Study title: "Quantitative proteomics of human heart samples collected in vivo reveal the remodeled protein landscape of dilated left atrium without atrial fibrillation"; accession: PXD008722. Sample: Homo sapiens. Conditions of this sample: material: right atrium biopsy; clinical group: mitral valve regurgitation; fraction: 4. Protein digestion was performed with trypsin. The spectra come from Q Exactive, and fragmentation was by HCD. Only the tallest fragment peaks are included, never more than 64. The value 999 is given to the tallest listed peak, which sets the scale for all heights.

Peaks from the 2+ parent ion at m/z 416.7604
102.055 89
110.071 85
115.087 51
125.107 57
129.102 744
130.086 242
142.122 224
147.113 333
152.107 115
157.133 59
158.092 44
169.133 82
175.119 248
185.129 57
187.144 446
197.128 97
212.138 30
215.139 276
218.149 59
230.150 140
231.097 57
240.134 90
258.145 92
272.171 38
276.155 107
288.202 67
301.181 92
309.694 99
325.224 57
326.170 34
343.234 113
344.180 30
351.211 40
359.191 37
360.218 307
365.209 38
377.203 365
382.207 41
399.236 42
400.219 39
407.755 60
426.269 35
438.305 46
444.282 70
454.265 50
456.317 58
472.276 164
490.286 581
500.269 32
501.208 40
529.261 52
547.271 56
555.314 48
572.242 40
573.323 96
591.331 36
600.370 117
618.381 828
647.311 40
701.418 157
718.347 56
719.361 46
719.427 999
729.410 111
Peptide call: LTKLTEK (99%)
Formula: C37H69N9O12 | Error: -0.4 ppm | Cleavages seen: 6 of 6 | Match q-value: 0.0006 | Protein match: Adenosylhomocysteinase (AHCY, P23526) | Position in protein: 406-412 | Protein's organism: Homo sapiens
Fragment assignments: 147.113 -> y(1), 276.155 -> y(2), 377.203 -> y(3), 490.286 -> y(4), 618.381 -> y(5), 309.694 -> y(5)^2, 719.427 -> y(6), 360.218 -> y(6)^2, 215.139 -> b(2), 343.234 -> b(3), 456.317 -> b(4), 129.102 -> y(1)-H2O, 130.086 -> y(1)-NH3, 258.145 -> y(2)-H2O, 359.191 -> y(3)-H2O, 472.276 -> y(4)-H2O, 600.370 -> y(5)-H2O, 301.181 -> y(5)-NH3^2, 701.418 -> y(6)-H2O, 351.211 -> y(6)-H2O^2, 197.128 -> b(2)-H2O, 325.224 -> b(3)-H2O, 438.305 -> b(4)-H2O, 187.144 -> a(2), 407.755 -> precursor-H2O^2, 212.138 -> internal TK-H2O, 230.150 -> internal TK, 231.097 -> internal TE, 326.170 -> internal LTE-H2O, 344.180 -> internal LTE, 444.282 -> internal TKLT, 102.055 -> immonium E